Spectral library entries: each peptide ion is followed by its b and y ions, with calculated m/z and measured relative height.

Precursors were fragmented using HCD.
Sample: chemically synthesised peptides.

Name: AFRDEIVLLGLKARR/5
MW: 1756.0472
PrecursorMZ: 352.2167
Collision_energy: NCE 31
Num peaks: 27
175.119 233 y1
188.111 6 b3(2+)
201.632 4 y3(2+)
219.113 13 b2
234.157 8 y6(3+)
245.624 12 b4(2+)
265.680 91 y4(2+)
271.852 15 y7(3+)
309.547 5 y8(3+)
310.145 10 b5(2+)
322.222 78 y5(2+)
331.220 11 y2
350.732 999 y6(2+)
375.214 17 b3
402.257 57 y3
407.275 968 y7(2+)
463.817 718 y8(2+)
490.241 68 b4
513.351 246 y9(2+)
530.352 47 y4
569.893 8 y10(2+)
619.283 283 b5
643.436 9 y5
700.458 37 y6
732.367 215 b6
813.542 10 y7
831.436 90 b7

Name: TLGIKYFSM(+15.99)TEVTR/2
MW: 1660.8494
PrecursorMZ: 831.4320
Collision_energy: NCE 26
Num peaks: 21
175.119 115 y1
215.139 239 b2
272.160 668 b3
276.167 81 y2
375.235 110 y3
385.245 347 b4
513.340 129 b5
605.325 85 y5
639.313 603 y10(2+)
676.403 368 b6
695.855 147 y11(2+)
724.366 751 y12(2+)
752.361 83 y6
780.908 140 y13(2+)
823.471 181 b7
839.393 365 y7
910.503 33 b8
986.461 609 y8
1149.525 999 y9
1277.620 482 y10
1386.697 31 b12

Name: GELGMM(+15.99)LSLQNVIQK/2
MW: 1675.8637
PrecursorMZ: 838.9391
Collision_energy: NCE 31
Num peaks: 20
147.113 317 y1
187.071 216 b2
275.171 396 y2
300.155 112 b3
357.177 197 b4
388.255 463 y3
487.324 140 y4
488.217 35 b5
601.367 253 y5
635.253 118 b6
729.425 298 y6
745.907 110 y13(2+)
748.337 49 b7
842.509 330 y7
929.541 999 y8
948.453 35 b9
1042.625 561 y9
1189.661 166 y10
1289.623 40 b12
1320.701 115 y11

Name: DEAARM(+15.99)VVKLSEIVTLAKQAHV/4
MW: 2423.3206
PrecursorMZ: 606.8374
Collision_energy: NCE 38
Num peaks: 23
118.086 507 y1
245.077 560 b2
255.145 724 y2
291.672 105 y5(2+)
316.114 138 b3
326.182 525 y3
434.256 144 y8(2+)
454.241 261 y4
483.790 108 y9(2+)
543.252 179 b5
565.305 217 b10(2+)
582.336 420 y5
608.821 147 b11(2+)
653.373 672 y6
673.343 427 b12(2+)
690.288 129 b6
729.885 225 b13(2+)
766.457 305 y7
779.419 131 b14(2+)
789.356 351 b7
867.505 521 y8
888.424 999 b8
966.573 281 y9